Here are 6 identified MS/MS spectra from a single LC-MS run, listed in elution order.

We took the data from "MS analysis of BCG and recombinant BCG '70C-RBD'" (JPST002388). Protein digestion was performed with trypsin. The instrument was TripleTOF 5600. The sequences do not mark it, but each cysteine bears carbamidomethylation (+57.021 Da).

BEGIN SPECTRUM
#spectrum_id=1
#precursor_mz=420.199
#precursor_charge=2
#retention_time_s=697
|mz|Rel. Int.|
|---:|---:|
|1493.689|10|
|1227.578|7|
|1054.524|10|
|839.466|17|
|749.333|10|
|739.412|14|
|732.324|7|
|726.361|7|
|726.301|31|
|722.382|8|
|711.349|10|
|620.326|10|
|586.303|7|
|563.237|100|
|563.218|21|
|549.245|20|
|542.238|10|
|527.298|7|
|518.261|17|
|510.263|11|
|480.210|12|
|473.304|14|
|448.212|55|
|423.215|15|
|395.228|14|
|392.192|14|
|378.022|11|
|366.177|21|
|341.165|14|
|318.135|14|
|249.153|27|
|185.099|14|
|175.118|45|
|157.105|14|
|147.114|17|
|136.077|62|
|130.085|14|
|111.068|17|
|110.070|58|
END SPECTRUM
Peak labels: {"136.077": "imm. Y", "175.118": "y1", "448.212": "y4", "563.237": "y5", "726.301": "y6"}
Proposed peptide: LYDSADR - fairly confident

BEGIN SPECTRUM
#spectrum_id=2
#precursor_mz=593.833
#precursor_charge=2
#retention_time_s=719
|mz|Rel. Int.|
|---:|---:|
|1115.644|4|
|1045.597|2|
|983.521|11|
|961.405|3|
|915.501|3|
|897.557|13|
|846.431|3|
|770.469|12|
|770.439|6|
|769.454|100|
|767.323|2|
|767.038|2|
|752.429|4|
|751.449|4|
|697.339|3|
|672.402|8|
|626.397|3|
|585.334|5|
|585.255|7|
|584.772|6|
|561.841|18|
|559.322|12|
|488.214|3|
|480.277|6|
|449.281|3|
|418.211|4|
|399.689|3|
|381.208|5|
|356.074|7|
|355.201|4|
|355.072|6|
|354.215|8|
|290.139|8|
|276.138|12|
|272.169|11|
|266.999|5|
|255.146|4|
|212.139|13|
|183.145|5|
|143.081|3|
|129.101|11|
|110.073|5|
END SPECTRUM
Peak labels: {"143.081": "b2", "255.146": "y2-NH3", "272.169": "y2", "276.138": "internal M(+15.99)K", "354.215": "y3-NH3", "418.211": "b4", "449.281": "y8++", "559.322": "y5", "672.402": "y6", "751.449": "y7-H2O", "752.429": "y7-NH3", "769.454": "y7", "897.557": "y8", "915.501": "b9", "1115.644": "y10"}
Proposed peptide: AAM(+15.99)KPISTVPR - confident

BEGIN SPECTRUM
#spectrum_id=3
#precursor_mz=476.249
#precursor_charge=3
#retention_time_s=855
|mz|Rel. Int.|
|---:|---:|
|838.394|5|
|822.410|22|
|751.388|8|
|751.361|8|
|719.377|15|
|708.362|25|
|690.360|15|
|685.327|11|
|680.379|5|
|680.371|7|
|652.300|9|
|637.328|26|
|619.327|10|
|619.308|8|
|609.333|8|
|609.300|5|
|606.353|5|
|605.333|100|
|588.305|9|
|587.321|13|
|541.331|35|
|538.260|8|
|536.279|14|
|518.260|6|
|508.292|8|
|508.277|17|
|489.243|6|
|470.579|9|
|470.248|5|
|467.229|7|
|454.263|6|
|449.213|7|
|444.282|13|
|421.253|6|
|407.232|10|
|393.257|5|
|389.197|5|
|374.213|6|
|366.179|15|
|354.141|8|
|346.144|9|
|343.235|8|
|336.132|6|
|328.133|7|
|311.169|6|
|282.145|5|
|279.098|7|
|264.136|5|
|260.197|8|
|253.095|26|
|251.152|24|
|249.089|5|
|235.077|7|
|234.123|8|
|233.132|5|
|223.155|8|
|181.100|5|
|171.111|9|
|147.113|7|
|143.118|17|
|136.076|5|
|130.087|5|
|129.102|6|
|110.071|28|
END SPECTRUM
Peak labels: {"110.071": "imm. H", "129.102": "y1-H2O", "130.087": "y1-NH3", "143.118": "a2", "147.113": "y1", "171.111": "b2", "249.089": "internal TM(+15.99)", "260.197": "y2", "328.133": "internal PTM(+15.99)-H2O", "336.132": "internal HDT-H2O", "343.235": "y3-CH4SO", "346.144": "internal PTM(+15.99)", "354.141": "internal HDT", "366.179": "internal LHD", "393.257": "a4", "407.232": "y3", "421.253": "b4", "444.282": "y4-CH4SO", "470.248": "precursor-H2O+++", "470.579": "precursor-NH3+++", "508.277": "y4", "536.279": "b5", "541.331": "y5-CH4SO", "587.321": "y5-H2O", "588.305": "y5-NH3", "605.333": "y5", "609.333": "a6", "619.327": "b6-H2O", "637.328": "b6", "680.371": "a7", "690.360": "b7-H2O", "708.362": "b7", "719.377": "y6", "822.410": "b8"}
Proposed peptide: AVLHDTANPTM(+15.99)LK - confident

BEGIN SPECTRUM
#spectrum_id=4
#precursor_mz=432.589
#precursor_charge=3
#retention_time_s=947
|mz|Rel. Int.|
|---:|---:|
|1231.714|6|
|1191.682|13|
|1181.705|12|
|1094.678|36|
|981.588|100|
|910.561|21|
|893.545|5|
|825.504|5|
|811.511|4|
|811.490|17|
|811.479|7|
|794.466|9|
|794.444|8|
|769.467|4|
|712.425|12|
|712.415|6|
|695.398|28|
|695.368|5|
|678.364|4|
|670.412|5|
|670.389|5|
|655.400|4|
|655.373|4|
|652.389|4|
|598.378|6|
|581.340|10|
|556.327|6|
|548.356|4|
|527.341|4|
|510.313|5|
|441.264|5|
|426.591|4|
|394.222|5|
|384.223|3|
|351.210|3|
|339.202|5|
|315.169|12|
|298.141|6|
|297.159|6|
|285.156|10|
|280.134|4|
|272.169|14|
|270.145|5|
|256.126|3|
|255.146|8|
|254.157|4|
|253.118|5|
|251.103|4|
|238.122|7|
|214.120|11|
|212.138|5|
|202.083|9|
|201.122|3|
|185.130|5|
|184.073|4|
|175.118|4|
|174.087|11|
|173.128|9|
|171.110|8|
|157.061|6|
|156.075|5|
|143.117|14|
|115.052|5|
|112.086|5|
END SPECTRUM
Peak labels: {"112.086": "imm. R-NH3", "173.128": "internal SI-CO", "174.087": "a2", "175.118": "y1", "184.073": "b2-H2O", "185.130": "internal IA", "201.122": "internal SI", "202.083": "b2", "214.120": "internal VN", "255.146": "y2-NH3", "272.169": "y2", "285.156": "internal VNA", "297.159": "b3-H2O", "298.141": "b3-NH3", "315.169": "b3", "384.223": "internal AVVN", "426.591": "precursor-H2O+++", "510.313": "y4-NH3", "527.341": "y4", "581.340": "y5-NH3", "598.378": "y5", "695.398": "y6-NH3", "712.425": "y6", "794.466": "y7-NH3", "811.490": "y7", "893.545": "y8-NH3", "910.561": "y8", "981.588": "y9", "1094.678": "y10", "1181.705": "y11"}
Proposed peptide: NSIAVVNAVRPR - confident

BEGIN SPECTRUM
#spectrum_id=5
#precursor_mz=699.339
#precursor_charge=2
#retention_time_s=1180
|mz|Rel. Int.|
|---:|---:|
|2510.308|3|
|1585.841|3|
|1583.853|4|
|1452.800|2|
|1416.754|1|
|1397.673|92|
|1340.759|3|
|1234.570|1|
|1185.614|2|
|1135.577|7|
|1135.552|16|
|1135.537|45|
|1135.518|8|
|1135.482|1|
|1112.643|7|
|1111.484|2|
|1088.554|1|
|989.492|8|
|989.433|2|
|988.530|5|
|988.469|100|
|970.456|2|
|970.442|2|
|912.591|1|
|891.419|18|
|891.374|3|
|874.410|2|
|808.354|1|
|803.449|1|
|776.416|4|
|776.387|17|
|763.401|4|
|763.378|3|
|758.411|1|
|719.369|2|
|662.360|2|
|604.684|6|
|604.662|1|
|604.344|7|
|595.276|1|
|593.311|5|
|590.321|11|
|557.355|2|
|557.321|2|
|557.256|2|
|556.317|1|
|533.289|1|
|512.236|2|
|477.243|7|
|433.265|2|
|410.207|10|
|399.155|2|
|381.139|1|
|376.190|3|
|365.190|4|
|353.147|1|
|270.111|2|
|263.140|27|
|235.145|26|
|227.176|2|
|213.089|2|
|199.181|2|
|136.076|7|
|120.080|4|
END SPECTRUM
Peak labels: {"120.080": "imm. F", "136.076": "imm. Y", "213.089": "internal PD", "235.145": "a2", "263.140": "b2", "376.190": "y4", "410.207": "b3", "477.243": "y5", "512.236": "internal PDGEL", "590.321": "y6", "719.369": "y7", "776.387": "y8", "808.354": "b7", "891.419": "y9", "970.456": "y10-H2O", "988.469": "y10", "1135.537": "y11", "1397.673": "precursor"}
Proposed peptide: YVFPDGELTGSGR - confident

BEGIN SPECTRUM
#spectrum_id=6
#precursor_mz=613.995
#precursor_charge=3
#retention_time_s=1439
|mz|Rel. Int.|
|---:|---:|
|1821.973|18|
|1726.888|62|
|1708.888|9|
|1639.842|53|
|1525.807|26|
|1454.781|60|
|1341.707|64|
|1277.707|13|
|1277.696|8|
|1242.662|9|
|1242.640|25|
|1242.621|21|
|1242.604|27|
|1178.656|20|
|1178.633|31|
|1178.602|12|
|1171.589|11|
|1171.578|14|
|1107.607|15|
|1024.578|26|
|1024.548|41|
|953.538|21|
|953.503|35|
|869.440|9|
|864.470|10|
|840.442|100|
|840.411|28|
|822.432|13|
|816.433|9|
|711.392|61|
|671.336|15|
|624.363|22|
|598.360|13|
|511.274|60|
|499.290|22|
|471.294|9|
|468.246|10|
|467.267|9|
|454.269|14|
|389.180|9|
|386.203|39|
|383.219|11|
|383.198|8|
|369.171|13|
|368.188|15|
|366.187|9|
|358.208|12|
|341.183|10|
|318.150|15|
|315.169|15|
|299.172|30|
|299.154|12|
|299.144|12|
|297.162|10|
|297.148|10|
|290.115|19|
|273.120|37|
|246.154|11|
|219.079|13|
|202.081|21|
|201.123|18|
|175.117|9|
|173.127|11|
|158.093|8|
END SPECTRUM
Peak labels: {"158.093": "y1-NH3", "173.127": "a2", "175.117": "y1", "201.123": "b2", "202.081": "internal SN", "219.079": "internal AM(+15.99)", "246.154": "y2", "273.120": "internal SNA", "290.115": "internal AM(+15.99)A", "299.172": "internal NAL", "315.169": "b3", "318.150": "internal VAM(+15.99)", "358.208": "a4", "366.187": "y3-NH3", "368.188": "b4-H2O", "369.171": "b4-NH3", "383.219": "y3", "386.203": "b4", "471.294": "a5", "499.290": "b5", "511.274": "y5", "598.360": "b6", "624.363": "y6", "711.392": "y7", "816.433": "b8", "822.432": "y8-H2O", "840.442": "y8", "869.440": "b9-H2O", "953.503": "y9", "1024.548": "y10", "1171.589": "y11", "1178.633": "y12-CH4SO", "1242.621": "y12", "1277.696": "y13-CH4SO", "1341.707": "y13", "1454.781": "y14", "1525.807": "y15", "1639.842": "y16", "1708.888": "y17-H2O", "1726.888": "y17"}
Proposed peptide: ISNALVAM(+15.99)AIESLGAHAR - confident